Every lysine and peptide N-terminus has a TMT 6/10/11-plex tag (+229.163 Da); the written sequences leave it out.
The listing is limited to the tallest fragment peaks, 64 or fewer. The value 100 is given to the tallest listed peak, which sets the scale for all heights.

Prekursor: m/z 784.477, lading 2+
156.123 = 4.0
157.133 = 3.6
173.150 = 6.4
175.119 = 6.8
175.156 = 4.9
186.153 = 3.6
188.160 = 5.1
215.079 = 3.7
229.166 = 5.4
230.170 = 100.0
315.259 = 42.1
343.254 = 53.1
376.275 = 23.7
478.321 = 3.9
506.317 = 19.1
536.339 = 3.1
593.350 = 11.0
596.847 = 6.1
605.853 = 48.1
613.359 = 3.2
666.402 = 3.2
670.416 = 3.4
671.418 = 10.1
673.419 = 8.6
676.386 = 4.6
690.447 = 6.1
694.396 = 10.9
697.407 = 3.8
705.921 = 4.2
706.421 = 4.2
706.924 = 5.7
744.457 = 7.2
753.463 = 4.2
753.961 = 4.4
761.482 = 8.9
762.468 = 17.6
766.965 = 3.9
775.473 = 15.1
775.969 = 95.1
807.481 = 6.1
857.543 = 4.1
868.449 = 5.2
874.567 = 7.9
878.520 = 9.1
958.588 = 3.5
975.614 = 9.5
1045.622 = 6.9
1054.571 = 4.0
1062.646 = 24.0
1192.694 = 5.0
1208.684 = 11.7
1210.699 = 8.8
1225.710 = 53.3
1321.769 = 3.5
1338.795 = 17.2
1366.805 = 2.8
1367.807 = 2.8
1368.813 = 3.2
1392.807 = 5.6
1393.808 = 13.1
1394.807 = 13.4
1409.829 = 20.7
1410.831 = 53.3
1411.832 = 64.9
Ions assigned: 376.275 -> y1; 690.447 -> y4; 761.482 -> y5; 874.567 -> y6; 975.614 -> y7; 1062.646 -> y8; 1225.710 -> y9; 613.359 -> y9(2+); 343.254 -> b1; 506.317 -> b2; 593.350 -> b3; 694.396 -> b4; 807.481 -> b5; 878.520 -> b6; 1192.694 -> b9; 596.847 -> b9(2+); 673.419 -> y4-17; 744.457 -> y5-17; 857.543 -> y6-17; 958.588 -> y7-17; 1045.622 -> y8-17; 1208.684 -> y9-17; 676.386 -> b4-18; 315.259 -> a1; 478.321 -> a2; 666.402 -> a4; 775.473 -> precursor-18(2+); 775.969 -> precursor-17(2+); 230.170 -> cleaved tag
Candidate: IYSTLAGTRK, confident
Mods: only the fixed ones; Elemental formula: C65[13C]8H124N16[15N]2O19; Share of listed intensity explained: 60%; Source protein: Solute carrier family 25 member 12 (SLC25A12, F6Z6J3)

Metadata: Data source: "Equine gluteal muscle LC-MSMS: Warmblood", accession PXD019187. The sample was prepared from Equus caballus. Conditions of this sample: strain: Warmblood; material: gluteus medius muscle; mixed groups: myofibrillar myopathy and control horses in one TMT10 set; extract: RIPA buffer protein extract, tryptic peptides. Digestion: trypsin. Instrument used: Q Exactive HF.